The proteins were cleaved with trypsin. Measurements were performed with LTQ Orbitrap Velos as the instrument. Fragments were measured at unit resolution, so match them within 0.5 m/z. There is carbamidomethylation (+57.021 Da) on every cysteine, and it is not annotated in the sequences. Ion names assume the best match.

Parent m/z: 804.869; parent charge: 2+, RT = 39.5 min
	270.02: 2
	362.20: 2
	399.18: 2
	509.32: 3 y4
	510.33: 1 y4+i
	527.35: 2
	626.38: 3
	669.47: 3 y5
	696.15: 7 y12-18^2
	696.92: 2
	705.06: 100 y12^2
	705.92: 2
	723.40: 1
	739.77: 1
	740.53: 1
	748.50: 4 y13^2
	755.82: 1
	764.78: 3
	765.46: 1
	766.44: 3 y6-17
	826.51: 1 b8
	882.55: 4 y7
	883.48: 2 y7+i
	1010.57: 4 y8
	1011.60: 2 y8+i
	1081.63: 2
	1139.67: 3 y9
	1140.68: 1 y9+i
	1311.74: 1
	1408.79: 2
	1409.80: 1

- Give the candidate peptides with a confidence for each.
  LSPGDEQVNCFNTK
Conf.: almost certain

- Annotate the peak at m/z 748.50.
  m/z 748.50 is y13^2: the last 13 residues (SPGDEQVNCFNTK), charge 2+.